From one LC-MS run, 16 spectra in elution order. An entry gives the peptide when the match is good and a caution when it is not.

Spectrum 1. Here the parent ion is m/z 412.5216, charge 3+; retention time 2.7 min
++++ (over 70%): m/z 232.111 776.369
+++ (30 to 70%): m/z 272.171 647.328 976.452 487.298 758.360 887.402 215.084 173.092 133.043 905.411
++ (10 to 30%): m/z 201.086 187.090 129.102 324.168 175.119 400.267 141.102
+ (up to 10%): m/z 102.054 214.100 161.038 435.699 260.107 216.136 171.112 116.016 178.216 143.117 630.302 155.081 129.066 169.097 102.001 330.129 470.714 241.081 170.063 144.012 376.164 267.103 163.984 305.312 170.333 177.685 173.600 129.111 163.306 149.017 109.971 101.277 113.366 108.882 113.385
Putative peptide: C(+57.02)VAEEC(+57.02)SKPR (99%)
Mods: carbamidomethylation on C1 and carbamidomethylation on C6
Error: -0.4 ppm
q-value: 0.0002
Precursor neutral mass: 1234.543 Da
Marked peaks: y1 +R 175.119 | y2 +P 272.171 | y3 +K 400.267 | y4 +S 487.298 | y5 +C(+57.02) 647.328 | y5(2+) 324.168 | y6 +E 776.369 | y7 +E 905.411 | y8 +A 976.452 | b2 +C(+57.02)V 260.107 | y5-NH3 630.302 | y6-H2O 758.360 | y7-H2O 887.402 | a1 133.043 | a2 232.111 | int(VA-CO) 143.117 | int(VA) 171.112 | int(AE-CO) 173.092 | int(AE) 201.086 | int(SK) 216.136 | int(AEE) 330.129 | int(C(+57.02)SK) 376.164 | imm. E 102.054

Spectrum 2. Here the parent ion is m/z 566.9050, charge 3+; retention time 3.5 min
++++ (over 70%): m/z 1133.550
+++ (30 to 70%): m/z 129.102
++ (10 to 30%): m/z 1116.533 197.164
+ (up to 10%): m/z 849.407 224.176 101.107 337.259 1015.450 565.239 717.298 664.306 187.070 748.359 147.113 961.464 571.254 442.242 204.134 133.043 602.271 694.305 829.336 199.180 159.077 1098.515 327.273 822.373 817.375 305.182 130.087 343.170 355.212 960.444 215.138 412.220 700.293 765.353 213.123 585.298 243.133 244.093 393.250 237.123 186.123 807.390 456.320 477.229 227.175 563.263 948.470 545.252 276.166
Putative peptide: RGEVC(+57.02)DC(+57.02)GTVC(+57.02)ETR (90%)
Mods: carbamidomethylation on C5, carbamidomethylation on C7 and carbamidomethylation on C11
Error: +0.7 ppm
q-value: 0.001
Precursor neutral mass: 1697.693 Da
Marked peaks: y2 +TR 276.166 | y4 +C(+57.02)E 565.239 | y5 +V 664.306 | y6 +T 765.353 | y7 +G 822.373 | b3 +RGE 343.170 | b4 +V 442.242 | b5 +C(+57.02) 602.271 | b6 +D 717.298 | imm. C(cam) 133.043

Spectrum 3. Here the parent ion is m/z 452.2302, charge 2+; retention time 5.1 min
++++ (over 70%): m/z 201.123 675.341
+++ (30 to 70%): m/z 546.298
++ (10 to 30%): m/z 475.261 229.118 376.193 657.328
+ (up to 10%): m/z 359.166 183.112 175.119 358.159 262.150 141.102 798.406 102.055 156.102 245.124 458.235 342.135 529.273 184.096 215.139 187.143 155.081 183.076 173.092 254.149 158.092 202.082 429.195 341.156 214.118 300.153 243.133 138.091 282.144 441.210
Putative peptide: DLEAVNSR (99%)
Mods: none
Error: +0.1 ppm
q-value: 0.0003
Precursor neutral mass: 902.446 Da
Marked peaks: y1 +R 175.119 | y2 +S 262.150 | y3 +N 376.193 | y4 +V 475.261 | y5 +A 546.298 | y6 +E 675.341 | b2 +DL 229.118 | b3 +E 358.159 | b4 +A 429.195 | y1-NH3 158.092 | y2-NH3 245.124 | y3-NH3 359.166 | y4-NH3 458.235 | y5-NH3 529.273 | y6-H2O 657.328 | a2 201.123 | int(NS) 202.082 | int(VN) 214.118 | int(LE-CO) 215.139 | int(LE) 243.133 | int(EAV-H2O) 282.144 | int(EAV) 300.153 | imm. E 102.055

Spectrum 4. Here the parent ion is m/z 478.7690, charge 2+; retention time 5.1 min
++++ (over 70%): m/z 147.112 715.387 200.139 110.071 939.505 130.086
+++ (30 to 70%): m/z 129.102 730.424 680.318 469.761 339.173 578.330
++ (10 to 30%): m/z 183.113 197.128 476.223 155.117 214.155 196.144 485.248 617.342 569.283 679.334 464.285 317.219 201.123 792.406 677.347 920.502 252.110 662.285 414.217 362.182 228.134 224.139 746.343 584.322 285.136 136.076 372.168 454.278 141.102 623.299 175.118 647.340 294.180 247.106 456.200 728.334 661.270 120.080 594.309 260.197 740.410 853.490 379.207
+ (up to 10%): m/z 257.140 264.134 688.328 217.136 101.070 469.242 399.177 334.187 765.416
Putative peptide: QLHNFGIK (99%)
Mods: none
Error: -0.5 ppm
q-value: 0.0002
Precursor neutral mass: 955.523 Da
Marked peaks: y1 +K 147.112 | y2 +I 260.197 | y3 +G 317.219 | y4 +F 464.285 | y5 +N 578.330 | y6 +H 715.387 | b3 +QLH 379.207 | y1-H2O 129.102 | y1-NH3 130.086 | b2-H2O 224.139 | b3-NH3 362.182 | b4-NH3 476.223 | b5-NH3 623.299 | b6-H2O 679.334 | b6-NH3 680.318 | b7-H2O 792.406 | a1 101.070 | a2 214.155 | prec-H2O(2+) 469.761 | int(HN) 252.110 | int(HNF) 399.177 | int(HNFG) 456.200 | imm. H 110.071 | imm. F 120.080

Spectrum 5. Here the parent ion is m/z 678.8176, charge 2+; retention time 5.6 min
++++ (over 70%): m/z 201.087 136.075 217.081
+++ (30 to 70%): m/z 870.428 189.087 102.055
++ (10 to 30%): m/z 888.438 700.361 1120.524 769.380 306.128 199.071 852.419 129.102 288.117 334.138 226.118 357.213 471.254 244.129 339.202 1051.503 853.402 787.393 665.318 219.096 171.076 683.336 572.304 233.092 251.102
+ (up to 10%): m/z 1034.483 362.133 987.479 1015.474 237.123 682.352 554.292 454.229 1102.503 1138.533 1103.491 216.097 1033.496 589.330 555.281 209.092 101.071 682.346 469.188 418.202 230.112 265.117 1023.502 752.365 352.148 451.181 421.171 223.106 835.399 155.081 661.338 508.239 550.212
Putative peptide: DKLNTQSTYSEA (99%)
Mods: none
Error: +0.1 ppm
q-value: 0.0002
Precursor neutral mass: 1355.621 Da
Marked peaks: y2 +EA 219.096 | y3 +S 306.128 | y4 +Y 469.188 | b2 +DK 244.129 | b3 +L 357.213 | b4 +N 471.254 | b5 +T 572.304 | b6 +Q 700.361 | b7 +S 787.393 | b8 +T 888.438 | b9 +Y 1051.503 | b10 +S 1138.533 | y2-H2O 201.087 | y3-H2O 288.117 | y4-H2O 451.181 | b2-H2O 226.118 | b3-H2O 339.202 | b4-NH3 454.229 | b5-H2O 554.292 | b5-NH3 555.281 | b6-H2O 682.352 | b6-NH3 683.336 | b7-H2O 769.380 | b8-H2O 870.428 | b9-H2O 1033.496 | b9-NH3 1034.483 | b10-H2O 1120.524 | a9 1023.502 | int(ST-H2O) 171.076 | int(ST) 189.087 | int(SE-H2O) 199.071 | int(NT) 216.097 | int(SE) 217.081 | int(YS-CO) 223.106 | int(TQ) 230.112 | int(YS-H2O) 233.092 | int(TY-CO) 237.123 | int(YS) 251.102 | int(TY) 265.117 | int(STY-H2O) 334.138 | int(STY) 352.148 | imm. Q 101.071 | imm. E 102.055 | imm. Y 136.075

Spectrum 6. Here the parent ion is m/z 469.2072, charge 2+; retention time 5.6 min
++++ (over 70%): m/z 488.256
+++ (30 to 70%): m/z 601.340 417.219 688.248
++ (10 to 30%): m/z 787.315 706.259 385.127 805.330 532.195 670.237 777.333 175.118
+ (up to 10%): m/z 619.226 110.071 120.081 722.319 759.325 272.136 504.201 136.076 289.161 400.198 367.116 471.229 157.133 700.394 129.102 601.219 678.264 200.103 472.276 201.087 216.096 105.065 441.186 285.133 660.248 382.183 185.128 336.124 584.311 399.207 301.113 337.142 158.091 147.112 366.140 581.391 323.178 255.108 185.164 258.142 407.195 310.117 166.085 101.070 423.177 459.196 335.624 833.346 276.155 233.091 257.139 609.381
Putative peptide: SQWEMEK (90%)
Mods: none
Error: -1.4 ppm
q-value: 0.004
Precursor neutral mass: 936.400 Da
Marked peaks: y1 +K 147.112 | y2 +E 276.155 | y3 +M 407.195 | y5 +WE 722.319 | b2 +SQ 216.096 | y1-H2O 129.102 | y2-H2O 258.142 | y6-NH3 833.346 | imm. Q 101.070

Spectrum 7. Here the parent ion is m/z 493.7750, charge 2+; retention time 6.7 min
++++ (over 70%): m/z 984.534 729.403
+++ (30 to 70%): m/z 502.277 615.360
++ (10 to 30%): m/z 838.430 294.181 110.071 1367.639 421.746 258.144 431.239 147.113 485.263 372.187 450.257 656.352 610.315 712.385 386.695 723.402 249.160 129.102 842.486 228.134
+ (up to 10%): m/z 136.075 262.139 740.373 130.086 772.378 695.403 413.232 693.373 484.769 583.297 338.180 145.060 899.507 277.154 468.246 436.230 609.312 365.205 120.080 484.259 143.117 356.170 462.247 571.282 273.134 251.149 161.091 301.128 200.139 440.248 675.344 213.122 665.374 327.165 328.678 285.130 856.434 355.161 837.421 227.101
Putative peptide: SGLNIAHFK (99%)
Mods: none
Error: +0.9 ppm
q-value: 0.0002
Precursor neutral mass: 985.535 Da
Marked peaks: y1 +K 147.113 | y2 +F 294.181 | y3 +H 431.239 | y4 +A 502.277 | y5 +I 615.360 | y6 +N 729.403 | y6(2+) 365.205 | y7 +L 842.486 | y7(2+) 421.746 | y8 +G 899.507 | y8(2+) 450.257 | b2 +SG 145.060 | b3 +L 258.144 | b4 +N 372.187 | b7 +IAH 693.373 | y1-H2O 129.102 | y1-NH3 130.086 | y2-NH3 277.154 | y7-NH3(2+) 413.232 | b4-NH3 355.161 | b5-NH3 468.246 | b7-H2O(2+) 338.180 | a7 665.374 | prec-H2O(2+) 484.769 | int(LN-CO) 200.139 | int(LN) 228.134 | int(AHF) 356.170 | int(NIAH) 436.230 | imm. H 110.071 | imm. F 120.080

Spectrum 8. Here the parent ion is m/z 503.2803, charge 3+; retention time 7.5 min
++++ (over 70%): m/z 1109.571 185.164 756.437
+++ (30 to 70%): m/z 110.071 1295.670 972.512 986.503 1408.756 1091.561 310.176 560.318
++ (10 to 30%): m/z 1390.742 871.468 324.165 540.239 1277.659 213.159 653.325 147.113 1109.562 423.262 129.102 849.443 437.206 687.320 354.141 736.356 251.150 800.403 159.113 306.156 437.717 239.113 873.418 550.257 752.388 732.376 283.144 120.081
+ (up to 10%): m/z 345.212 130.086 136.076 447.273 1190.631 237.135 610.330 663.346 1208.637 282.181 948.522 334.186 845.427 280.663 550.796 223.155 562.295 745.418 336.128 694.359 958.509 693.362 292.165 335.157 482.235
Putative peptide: VLSVHTDPVHLYK (99%)
Mods: none
Error: -0.3 ppm
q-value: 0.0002
Precursor neutral mass: 1506.819 Da
Marked peaks: y1 +K 147.113 | y2 +Y 310.176 | y3 +L 423.262 | y4 +H 560.318 | y4(2+) 280.663 | y6 +PV 756.437 | y7 +D 871.468 | y8 +T 972.512 | y9 +H 1109.571 | y10 +V 1208.637 | y11 +S 1295.670 | y12 +L 1408.756 | b2 +VL 213.159 | b7 752.388 | b8 +P 849.443 | b9 +V 948.522 | y1-H2O 129.102 | y1-NH3 130.086 | y2-H2O 292.165 | y9-H2O 1091.561 | y10-H2O 1190.631 | y11-H2O 1277.659 | y12-H2O 1390.742 | b3-H2O 282.181 | a2 185.164 | int(HL-CO) 223.155 | int(VH) 237.135 | int(HT) 239.113 | int(HL) 251.150 | int(SVH-H2O) 306.156 | int(SVH) 324.165 | int(PVH) 334.186 | int(HTD-H2O) 336.128 | int(HTD) 354.141 | int(PVHL) 447.273 | int(PVHLY) 610.330 | imm. H 110.071 | imm. Y 136.076

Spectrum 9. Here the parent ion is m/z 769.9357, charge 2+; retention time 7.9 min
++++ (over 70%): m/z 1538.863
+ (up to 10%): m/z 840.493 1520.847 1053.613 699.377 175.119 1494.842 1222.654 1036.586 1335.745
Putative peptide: VSLGEGRPPVLTASR (60%)
Precursor neutral mass: 1537.857 Da
Marked peaks: y1 +R 175.119 | y8 840.493 | y10 +GR 1053.613 | b7 699.377 | y10-NH3 1036.586 | y12-NH3 1222.654 | y13-NH3 1335.745 | prec 1538.863

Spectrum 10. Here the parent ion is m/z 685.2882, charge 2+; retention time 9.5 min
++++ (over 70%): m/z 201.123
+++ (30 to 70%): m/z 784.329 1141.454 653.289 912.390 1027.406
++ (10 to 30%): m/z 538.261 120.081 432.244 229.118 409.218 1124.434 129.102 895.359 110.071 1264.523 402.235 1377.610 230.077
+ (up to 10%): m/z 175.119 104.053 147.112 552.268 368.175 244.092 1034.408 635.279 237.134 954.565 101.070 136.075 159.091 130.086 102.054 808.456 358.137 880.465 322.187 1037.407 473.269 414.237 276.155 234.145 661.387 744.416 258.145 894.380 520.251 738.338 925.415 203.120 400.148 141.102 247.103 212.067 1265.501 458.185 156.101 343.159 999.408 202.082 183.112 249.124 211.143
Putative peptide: DINDQMDESFR (99%)
Mods: none
Error: +0.2 ppm
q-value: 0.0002
Precursor neutral mass: 1368.562 Da
Marked peaks: y1 +R 175.119 | y2 +F 322.187 | y3 +S 409.218 | y4 +E 538.261 | y5 +D 653.289 | y6 +M 784.329 | y7 +Q 912.390 | y8 +D 1027.406 | y9 +N 1141.454 | b2 +DI 229.118 | b3 +N 343.159 | b4 +D 458.185 | y4-H2O 520.251 | y5-H2O 635.279 | y7-H2O 894.380 | y7-NH3 895.359 | y9-NH3 1124.434 | a2 201.123 | int(ND-CO) 202.082 | int(ND) 230.077 | int(DQ) 244.092 | int(NDQ) 358.137 | imm. Q 101.070 | imm. E 102.054 | imm. M 104.053 | imm. F 120.081

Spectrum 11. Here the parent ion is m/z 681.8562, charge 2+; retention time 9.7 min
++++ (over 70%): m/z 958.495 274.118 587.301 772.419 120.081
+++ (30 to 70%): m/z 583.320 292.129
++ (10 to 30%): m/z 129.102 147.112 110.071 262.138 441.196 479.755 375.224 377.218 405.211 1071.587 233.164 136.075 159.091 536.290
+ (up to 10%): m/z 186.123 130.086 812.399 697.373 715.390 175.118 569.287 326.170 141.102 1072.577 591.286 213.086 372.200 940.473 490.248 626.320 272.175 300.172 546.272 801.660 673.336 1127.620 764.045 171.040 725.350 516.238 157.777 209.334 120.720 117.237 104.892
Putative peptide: GSFLWGKPDLDK (99%)
Mods: none
Error: -0.1 ppm
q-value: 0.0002
Precursor neutral mass: 1361.698 Da
Marked peaks: y1 +K 147.112 | y2 +D 262.138 | y3 +L 375.224 | y4 +D 490.248 | y5 +P 587.301 | y6 +K 715.390 | y7 +G 772.419 | y8 +W 958.495 | y8(2+) 479.755 | y9 +L 1071.587 | y9(2+) 536.290 | b3 +GSF 292.129 | b4 +L 405.211 | b5 +W 591.286 | y1-H2O 129.102 | y1-NH3 130.086 | y5-H2O 569.287 | y8-H2O 940.473 | b3-H2O 274.118 | a4 377.218 | prec-NH3(2+) 673.336 | int(GK) 186.123 | int(PD) 213.086 | int(PDL) 326.170 | int(WGK) 372.200 | int(PDLD) 441.196 | imm. F 120.081 | imm. W 159.091

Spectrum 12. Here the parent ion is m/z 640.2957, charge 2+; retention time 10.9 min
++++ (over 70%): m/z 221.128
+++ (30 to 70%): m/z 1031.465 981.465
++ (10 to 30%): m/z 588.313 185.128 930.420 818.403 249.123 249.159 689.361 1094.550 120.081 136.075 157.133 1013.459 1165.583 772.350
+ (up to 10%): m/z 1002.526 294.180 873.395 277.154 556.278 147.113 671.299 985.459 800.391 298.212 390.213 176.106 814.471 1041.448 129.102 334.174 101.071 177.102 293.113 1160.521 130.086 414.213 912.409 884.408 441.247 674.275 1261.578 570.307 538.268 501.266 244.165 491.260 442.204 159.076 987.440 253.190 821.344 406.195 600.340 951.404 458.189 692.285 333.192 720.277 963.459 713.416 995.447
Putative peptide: KGEM(+15.99)ETESQPK (90%)
Mods: oxidation on M4
Error: +0.5 ppm
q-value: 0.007
Precursor neutral mass: 1278.577 Da
Marked peaks: y1 +K 147.113 | y2 +P 244.165 | y7 818.403 | b6 692.285 | b7 +E 821.344 | y1-H2O 129.102 | y1-NH3 130.086 | y4-H2O 441.247 | y7-H2O 800.391 | b6-H2O 674.275 | imm. Q 101.071

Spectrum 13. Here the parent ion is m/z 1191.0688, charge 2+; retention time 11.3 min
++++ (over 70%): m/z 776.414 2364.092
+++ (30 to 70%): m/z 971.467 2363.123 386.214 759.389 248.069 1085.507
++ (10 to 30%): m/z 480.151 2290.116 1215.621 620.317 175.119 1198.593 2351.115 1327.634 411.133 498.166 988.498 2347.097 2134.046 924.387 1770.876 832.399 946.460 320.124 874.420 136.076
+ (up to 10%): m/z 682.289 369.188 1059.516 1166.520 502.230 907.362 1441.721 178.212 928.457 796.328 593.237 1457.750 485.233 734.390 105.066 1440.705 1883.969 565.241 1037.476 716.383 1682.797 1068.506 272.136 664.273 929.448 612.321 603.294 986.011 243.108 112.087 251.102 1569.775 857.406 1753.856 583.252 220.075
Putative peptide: SC(+57.02)YSLANQLELNPDFSRPNR (99%)
Mods: carbamidomethylation on C2
Error: +0.0 ppm
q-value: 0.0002
Precursor neutral mass: 2380.123 Da
Marked peaks: y1 +R 175.119 | y3 +PN 386.214 | y6 +FSR 776.414 | y8 +PD 988.498 | y10 +LN 1215.621 | y12 +LE 1457.750 | y15 +ANQ 1770.876 | y16 +L 1883.969 | y17(2+) +S 986.011 | y18 +Y 2134.046 | b2 +SC(+57.02) 248.069 | b3 +Y 411.133 | b4 +S 498.166 | b6 +LA 682.289 | b7 +N 796.328 | b8 +Q 924.387 | b9 +L 1037.476 | b10 +E 1166.520 | y2-NH3 272.136 | y3-NH3 369.188 | y5-NH3 612.321 | y6-NH3 759.389 | y7-NH3 874.420 | y8-NH3 971.467 | y9-NH3 1085.507 | y10-NH3 1198.593 | y11-NH3 1327.634 | y15-NH3 1753.856 | b4-H2O 480.151 | b5-H2O 593.237 | b6-H2O 664.273 | b8-NH3 907.362 | a2 220.075 | int(NQ) 243.108 | int(YS) 251.102 | int(NQLE) 485.233 | imm. R-NH3 112.087 | imm. Y 136.076

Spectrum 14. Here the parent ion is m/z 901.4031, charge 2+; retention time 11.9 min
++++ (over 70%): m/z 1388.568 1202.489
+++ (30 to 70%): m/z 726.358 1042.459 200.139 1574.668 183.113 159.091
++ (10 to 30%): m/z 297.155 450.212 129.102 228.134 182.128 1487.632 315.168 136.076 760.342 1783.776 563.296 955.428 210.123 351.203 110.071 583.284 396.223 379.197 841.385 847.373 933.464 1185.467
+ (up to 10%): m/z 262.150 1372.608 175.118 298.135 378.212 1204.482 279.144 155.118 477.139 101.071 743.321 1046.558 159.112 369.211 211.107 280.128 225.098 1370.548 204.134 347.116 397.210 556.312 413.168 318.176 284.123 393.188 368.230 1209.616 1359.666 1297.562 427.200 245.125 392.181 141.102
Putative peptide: QVSVWC(+57.02)SNDYLGMSR (99%)
Mods: carbamidomethylation on C6
Error: -0.4 ppm
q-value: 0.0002
Precursor neutral mass: 1800.792 Da
Marked peaks: y1 +R 175.118 | y2 +S 262.150 | y3 +M 393.188 | y4 +G 450.212 | y5 +L 563.296 | y6 +Y 726.358 | y7 +D 841.385 | y8 +N 955.428 | y9 +S 1042.459 | y10 +C(+57.02) 1202.489 | y11 +W 1388.568 | y12 +V 1487.632 | y13 +S 1574.668 | b2 +QV 228.134 | b3 +S 315.168 | b6 +VWC(+57.02) 760.342 | b7 +S 847.373 | y2-NH3 245.125 | y10-NH3 1185.467 | y11-H2O 1370.548 | b2-H2O 210.123 | b2-NH3 211.107 | b3-H2O 297.155 | b3-NH3 298.135 | b4-H2O 396.223 | b4-NH3 397.210 | b5-NH3 583.284 | b6-NH3 743.321 | a1 101.071 | a2 200.139 | int(WC(+57.02)) 347.116 | int(DYL) 392.181 | int(C(+57.02)SND) 477.139 | imm. Y 136.076 | imm. W 159.091

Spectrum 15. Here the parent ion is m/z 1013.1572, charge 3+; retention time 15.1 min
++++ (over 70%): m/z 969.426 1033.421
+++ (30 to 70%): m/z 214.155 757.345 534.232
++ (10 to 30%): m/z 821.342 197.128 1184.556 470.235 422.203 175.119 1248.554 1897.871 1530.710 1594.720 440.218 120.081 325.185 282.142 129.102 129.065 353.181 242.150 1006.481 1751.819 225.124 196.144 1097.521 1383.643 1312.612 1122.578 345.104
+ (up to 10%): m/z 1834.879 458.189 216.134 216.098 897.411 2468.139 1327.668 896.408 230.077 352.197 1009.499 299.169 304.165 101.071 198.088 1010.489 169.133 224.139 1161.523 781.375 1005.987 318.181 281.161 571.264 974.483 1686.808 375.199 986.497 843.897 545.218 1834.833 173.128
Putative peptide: QIGASLNDDILFGVFAQSKPDSAEPM(+15.99)DR (90%)
Mods: oxidation on M26
Error: -0.0 ppm
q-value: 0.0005
Precursor neutral mass: 3036.450 Da
Marked peaks: y1 +R 175.119 | y4 +PM(+15.99)D 534.232 | y7 +SAE 821.342 | y9 +PD 1033.421 | y10 +K 1161.523 | y11 +S 1248.554 | y14 +FAQ 1594.720 | y17 +FGV 1897.871 | y18(2+) +L 1005.987 | y22 2468.139 | b2 +QI 242.150 | b3 +G 299.169 | y4-CH4SO 470.235 | y7-CH4SO 757.345 | y9-CH4SO 969.426 | y10-CH4SO 1097.521 | y11-CH4SO 1184.556 | y12-CH4SO 1312.612 | y13-CH4SO 1383.643 | y14-CH4SO 1530.710 | y16-CH4SO 1686.808 | b2-H2O 224.139 | b2-NH3 225.124 | b3-H2O 281.161 | b3-NH3 282.142 | b4-H2O 352.197 | b4-NH3 353.181 | b5-NH3 440.218 | b8-H2O 781.375 | b9-H2O 896.408 | b10-H2O 1009.499 | b10-NH3 1010.489 | b11-H2O 1122.578 | b13-NH3 1327.668 | a1 101.071 | a2 214.155 | int(GA) 129.065 | int(QS-H2O) 198.088 | int(QS) 216.098 | int(SK) 216.134 | int(ND) 230.077 | int(FGV) 304.165 | int(LFG) 318.181 | int(NDD) 345.104 | int(GVFA) 375.199 | int(LNDD) 458.189 | imm. F 120.081 | b9-H2O M+1 897.411 | y18(2+) M+1 1006.481

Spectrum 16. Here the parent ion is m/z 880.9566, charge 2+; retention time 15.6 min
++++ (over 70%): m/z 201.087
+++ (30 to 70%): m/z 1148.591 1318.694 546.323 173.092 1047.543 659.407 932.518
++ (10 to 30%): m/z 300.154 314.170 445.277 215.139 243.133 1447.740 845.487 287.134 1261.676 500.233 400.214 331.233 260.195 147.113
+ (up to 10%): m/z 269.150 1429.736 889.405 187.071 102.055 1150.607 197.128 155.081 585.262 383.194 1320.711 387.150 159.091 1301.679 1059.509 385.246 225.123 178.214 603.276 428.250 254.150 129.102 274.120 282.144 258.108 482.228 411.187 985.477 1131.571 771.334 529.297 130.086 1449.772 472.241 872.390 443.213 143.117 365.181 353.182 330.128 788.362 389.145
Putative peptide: AEIEGLTDSWLTNALK (99%)
Mods: none
Error: -0.3 ppm
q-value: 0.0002
Precursor neutral mass: 1759.899 Da
Marked peaks: y1 +K 147.113 | y2 +L 260.195 | y3 +A 331.233 | y4 +N 445.277 | y5 +T 546.323 | y6 +L 659.407 | y7 +W 845.487 | y8 +S 932.518 | y9 +D 1047.543 | y10 +T 1148.591 | y11 +L 1261.676 | y12 +G 1318.694 | y13 +E 1447.740 | b2 +AE 201.087 | b3 +I 314.170 | b4 +E 443.213 | b5 +G 500.233 | y1-H2O 129.102 | y1-NH3 130.086 | y4-NH3 428.250 | y5-NH3 529.297 | y10-NH3 1131.571 | y12-NH3 1301.679 | y13-H2O 1429.736 | b5-H2O 482.228 | a2 173.092 | a5 472.241 | int(EG) 187.071 | int(LT-H2O) 197.128 | int(LT) 215.139 | int(EI-H2O) 225.123 | int(EI) 243.133 | int(SW) 274.120 | int(IEG-H2O) 282.144 | int(TNA) 287.134 | int(IEG) 300.154 | int(DSW) 389.145 | imm. E 102.055 | imm. W 159.091

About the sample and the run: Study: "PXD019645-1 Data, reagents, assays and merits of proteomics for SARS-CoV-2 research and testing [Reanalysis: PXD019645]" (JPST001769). The data also served to build spectral libraries for DIA and PRM assays of SARS-CoV-2 proteins. Proteolysis was carried out with trypsin. MS used: Orbitrap Fusion Lumos.